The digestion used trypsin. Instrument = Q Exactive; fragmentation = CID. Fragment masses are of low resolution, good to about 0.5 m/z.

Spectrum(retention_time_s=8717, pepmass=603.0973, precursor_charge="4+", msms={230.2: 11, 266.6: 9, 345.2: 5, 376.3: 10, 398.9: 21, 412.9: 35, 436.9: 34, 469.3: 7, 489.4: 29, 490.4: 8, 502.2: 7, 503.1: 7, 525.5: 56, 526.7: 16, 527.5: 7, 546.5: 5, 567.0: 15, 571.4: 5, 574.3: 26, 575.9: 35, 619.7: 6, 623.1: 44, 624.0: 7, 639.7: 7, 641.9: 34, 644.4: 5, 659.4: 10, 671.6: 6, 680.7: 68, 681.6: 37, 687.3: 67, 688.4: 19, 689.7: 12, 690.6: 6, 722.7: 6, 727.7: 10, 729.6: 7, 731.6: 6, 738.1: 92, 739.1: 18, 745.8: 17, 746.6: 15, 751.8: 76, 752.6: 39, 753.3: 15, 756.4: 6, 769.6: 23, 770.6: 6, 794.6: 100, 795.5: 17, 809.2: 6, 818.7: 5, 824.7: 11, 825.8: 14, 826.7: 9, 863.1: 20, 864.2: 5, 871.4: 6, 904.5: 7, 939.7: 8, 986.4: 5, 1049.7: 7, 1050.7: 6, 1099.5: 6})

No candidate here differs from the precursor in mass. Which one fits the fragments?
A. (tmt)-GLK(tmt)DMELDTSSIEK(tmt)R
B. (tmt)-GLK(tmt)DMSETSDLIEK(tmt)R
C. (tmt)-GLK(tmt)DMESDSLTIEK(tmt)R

A
Matching b and y ions: 16 for A, 9 for B and 11 for C.

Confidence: almost certain, 99%
What each peak is:
y2²⁺ 266.6
y7 1049.7
y7²⁺ 525.5
y9²⁺ 639.7
y11²⁺ 769.6
b4²⁺ 436.9
b6²⁺ 567.0
b8²⁺ 680.7
b9²⁺ 731.6
b13²⁺ 939.7
b14³⁺ 745.8
y3-NH3 644.4
a3 729.6